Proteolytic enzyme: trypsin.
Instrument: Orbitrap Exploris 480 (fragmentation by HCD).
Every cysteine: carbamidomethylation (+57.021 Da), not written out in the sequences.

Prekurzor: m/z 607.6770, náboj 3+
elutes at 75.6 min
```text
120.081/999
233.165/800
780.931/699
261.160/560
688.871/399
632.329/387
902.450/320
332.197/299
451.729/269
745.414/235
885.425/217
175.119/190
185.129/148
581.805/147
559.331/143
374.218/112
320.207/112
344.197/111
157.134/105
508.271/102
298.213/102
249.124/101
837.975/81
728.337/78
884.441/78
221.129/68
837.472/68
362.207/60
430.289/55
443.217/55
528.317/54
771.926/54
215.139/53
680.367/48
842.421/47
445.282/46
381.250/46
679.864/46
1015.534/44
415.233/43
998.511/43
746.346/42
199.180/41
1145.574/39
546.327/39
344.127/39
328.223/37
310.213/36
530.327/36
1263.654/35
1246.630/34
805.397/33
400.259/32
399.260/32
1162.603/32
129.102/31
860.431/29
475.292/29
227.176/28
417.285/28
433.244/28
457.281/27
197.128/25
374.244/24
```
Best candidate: FLALLTFLPMDEVRR
Confidence: 99%
Monoisotopic mass: 1820.0019 Da
Mass error: +4.0 ppm
Intensity explained: 92%
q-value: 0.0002
Precursor neutral mass: 1820.009 Da
Order taken from the database: M10-D11, V13-R14
Assigned peaks: 120.08 imm(F); 233.17 a2; 780.93 y13^2; 261.16 b2; 688.87 y11^2; 632.33 y10^2; 902.45 y7; 332.20 b3; 451.73 y7^2; 745.41 y12^2; 885.43 y7-NH3; 175.12 y1; 185.13 internal-LA; 581.81 y9^2; 559.33 y4; 344.20 internal-LTF-H2O; 157.13 internal-LA-CO; 508.27 y8^2; 298.21 internal-LAL; 249.12 internal-TF; 837.98 y14^2 iso1; 728.34 internal-PMDEVR; 884.44 y7-H2O; 221.13 internal-TF-CO; 837.47 y14^2; 362.21 internal-LTF; 430.29 y3; 443.22 y7-NH3^2; 771.93 y13-H2O^2; 215.14 internal-LT; 680.37 y11-H2O^2 iso1; 445.28 b4; 679.86 y11-H2O^2; 1015.53 y8; 998.51 y8-NH3; 199.18 internal-LL-CO; 1145.57 y9-NH3; 344.13 internal-PMD; 328.22 internal-LLT; 310.21 internal-LLT-H2O; 1263.65 y10; 1246.63 y10-NH3; 805.40 y6; 399.26 internal-ALLT; 1162.60 y9; 475.29 internal-LLTF; 227.18 internal-LL; 417.29 a4; 197.13 internal-LT-H2O